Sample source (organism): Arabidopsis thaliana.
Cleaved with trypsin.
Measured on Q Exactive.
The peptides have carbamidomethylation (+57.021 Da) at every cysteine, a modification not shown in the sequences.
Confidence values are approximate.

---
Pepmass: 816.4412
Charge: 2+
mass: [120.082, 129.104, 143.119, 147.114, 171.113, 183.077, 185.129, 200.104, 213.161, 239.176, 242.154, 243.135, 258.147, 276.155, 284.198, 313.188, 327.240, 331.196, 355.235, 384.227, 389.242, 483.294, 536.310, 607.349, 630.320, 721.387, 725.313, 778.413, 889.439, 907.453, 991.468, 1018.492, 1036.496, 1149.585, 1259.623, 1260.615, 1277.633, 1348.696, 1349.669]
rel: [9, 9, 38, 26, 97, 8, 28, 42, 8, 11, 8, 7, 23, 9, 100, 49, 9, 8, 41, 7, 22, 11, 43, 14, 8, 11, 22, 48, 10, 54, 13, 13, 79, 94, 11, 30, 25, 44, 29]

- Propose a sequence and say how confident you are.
  AVIAQLEEGNAFLEK
Estimated confidence: 99%

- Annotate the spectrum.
  147.114 -> y1, 276.155 -> y2, 389.242 -> y3, 536.310 -> y4, 607.349 -> y5, 721.387 -> y6, 778.413 -> y7, 907.453 -> y8, 1036.496 -> y9, 1149.585 -> y10, 1277.633 -> y11, 1348.696 -> y12, 171.113 -> b2, 284.198 -> b3, 355.235 -> b4, 483.294 -> b5, 129.104 -> y1-H2O, 258.147 -> y2-H2O, 889.439 -> y8-H2O, 1018.492 -> y9-H2O, 1259.623 -> y11-H2O, 1260.615 -> y11-NH3, 630.320 -> y11-H2O²⁺, 143.119 -> a2, 327.240 -> a4, 185.129 -> int(IA), 200.104 -> int(AQ), 213.161 -> int(VI), 243.135 -> int(LE), 313.188 -> int(IAQ), 120.082 -> F immonium

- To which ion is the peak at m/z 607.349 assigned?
  mz=607.349; ion=y5; description=the last 5 residues (AFLEK), charge 1+